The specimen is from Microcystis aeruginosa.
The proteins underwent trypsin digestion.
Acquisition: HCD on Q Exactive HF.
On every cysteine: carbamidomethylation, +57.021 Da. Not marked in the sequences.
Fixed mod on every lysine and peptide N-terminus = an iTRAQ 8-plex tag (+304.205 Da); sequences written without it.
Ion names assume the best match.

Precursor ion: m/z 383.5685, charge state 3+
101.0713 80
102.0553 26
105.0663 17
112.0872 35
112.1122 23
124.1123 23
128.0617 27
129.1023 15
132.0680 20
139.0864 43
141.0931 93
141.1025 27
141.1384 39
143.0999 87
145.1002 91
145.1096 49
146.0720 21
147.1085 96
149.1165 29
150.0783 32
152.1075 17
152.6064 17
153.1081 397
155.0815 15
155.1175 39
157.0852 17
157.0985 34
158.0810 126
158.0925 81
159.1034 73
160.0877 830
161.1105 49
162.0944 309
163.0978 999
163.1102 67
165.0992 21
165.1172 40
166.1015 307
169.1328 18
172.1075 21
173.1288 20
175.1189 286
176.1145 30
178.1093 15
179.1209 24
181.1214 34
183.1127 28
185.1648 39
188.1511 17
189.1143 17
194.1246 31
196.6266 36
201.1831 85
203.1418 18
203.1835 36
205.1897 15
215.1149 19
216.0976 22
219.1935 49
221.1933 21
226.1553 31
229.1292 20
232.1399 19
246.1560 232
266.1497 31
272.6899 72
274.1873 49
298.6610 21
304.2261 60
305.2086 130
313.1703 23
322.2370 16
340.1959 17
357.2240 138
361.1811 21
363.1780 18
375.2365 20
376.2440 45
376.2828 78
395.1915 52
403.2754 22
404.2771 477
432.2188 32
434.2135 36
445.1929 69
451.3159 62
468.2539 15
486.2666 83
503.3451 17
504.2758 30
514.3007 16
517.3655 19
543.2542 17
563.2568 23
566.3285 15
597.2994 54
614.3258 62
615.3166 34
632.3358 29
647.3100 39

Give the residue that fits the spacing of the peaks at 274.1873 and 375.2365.
Subtraction gives 101.0492, which matches the residue mass of threonine (T) (101.0477).

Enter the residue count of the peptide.
7 residues long.

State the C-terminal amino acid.
Arginine (R)

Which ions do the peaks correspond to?
175.1189 → y1
274.1873 → y2
375.2365 → y3
504.2758 → y4
632.3358 → y5
404.2771 → b1
517.3655 → b2
158.0925 → y1-NH3
357.2240 → y3-H2O
486.2666 → y4-H2O
614.3258 → y5-H2O
376.2828 → a1
101.0713 → imm Q
102.0553 → imm E
112.0872 → imm R-NH3

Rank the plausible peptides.
VIQETVR (0.99)

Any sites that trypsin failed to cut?
None.